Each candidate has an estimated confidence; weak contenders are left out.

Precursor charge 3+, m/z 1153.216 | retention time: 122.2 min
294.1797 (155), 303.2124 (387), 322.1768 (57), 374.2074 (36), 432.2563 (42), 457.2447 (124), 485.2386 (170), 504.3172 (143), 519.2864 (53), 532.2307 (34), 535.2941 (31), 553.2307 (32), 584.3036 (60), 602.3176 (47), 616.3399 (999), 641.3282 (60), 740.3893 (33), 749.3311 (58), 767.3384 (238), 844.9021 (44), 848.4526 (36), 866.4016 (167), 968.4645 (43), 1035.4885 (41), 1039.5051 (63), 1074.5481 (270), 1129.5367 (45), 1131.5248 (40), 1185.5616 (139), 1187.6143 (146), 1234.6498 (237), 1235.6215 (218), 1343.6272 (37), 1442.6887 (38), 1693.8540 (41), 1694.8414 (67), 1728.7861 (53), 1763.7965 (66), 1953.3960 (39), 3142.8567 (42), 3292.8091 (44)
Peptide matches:
  EPLYVGVDDDKEVATVDGLEQGYVVC[+47.9847]PSEKR (prob. 0.40)
  none of these (prob. 0.60)
Precursor neutral mass: 3456.626 Da
Marked peaks: 303.2124 y(2); 322.1768 b(3)-18; 374.2074 int(PLY); 432.2563 y(3); 485.2386 b(4)-18; 519.2864 y(4); 584.3036 b(5)-18; 602.3176 b(5); 616.3399 y(5); 641.3282 b(6)-18; 740.3893 b(7)-18; 749.3311 y(6)-18; 767.3384 y(6); 866.4016 y(7); 1185.5616 y(10)

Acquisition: Source organism: Mus musculus. The sample: strain: Pkd1 flox/flox; Pax8rtTA; TetOCre; material: primary kidney cell culture; extract: anti-Anks3 immunoprecipitate, 75 kDa gel band. Cleavage enzyme: trypsin. Acquired on Q Exactive Plus.